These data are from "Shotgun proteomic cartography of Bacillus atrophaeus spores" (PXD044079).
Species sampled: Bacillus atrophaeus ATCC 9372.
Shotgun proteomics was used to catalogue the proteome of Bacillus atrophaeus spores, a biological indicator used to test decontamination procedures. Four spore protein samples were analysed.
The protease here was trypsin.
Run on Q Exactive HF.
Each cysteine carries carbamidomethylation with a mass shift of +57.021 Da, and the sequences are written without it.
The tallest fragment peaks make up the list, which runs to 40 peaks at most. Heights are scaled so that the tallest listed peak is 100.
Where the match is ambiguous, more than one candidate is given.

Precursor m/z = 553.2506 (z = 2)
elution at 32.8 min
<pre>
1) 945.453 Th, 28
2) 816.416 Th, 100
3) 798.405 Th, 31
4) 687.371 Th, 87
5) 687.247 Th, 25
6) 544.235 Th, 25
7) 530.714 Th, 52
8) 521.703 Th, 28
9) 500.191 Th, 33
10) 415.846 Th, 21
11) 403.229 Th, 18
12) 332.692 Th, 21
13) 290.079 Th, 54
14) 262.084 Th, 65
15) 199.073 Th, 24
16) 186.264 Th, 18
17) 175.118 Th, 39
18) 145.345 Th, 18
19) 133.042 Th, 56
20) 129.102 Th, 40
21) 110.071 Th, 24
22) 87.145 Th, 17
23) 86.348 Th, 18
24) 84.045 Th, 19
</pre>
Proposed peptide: CEEGNIVER
Probability: 0.99
PTMs: only the fixed ones
Molecular formula: C43H72N14O18S
Monoisotopic mass: 1104.4870 Da
Share of listed intensity explained: 61%
Bonds covered: 5 of 8
Protein: DNA topoisomerase 1 (topA, A0ABM5LW71)
Location: 622-630
Fragment matches: {"816.416": "y_7+", "687.371": "y_6+", "262.084": "a_2+", "133.042": "a_1+", "290.079": "b_2+", "175.118": "y_1+", "798.405": "y_7-H2O+", "945.453": "y_8+", "544.235": "precursor-H2O++", "84.045": "Imm-E-H2O", "403.229": "y_3+"}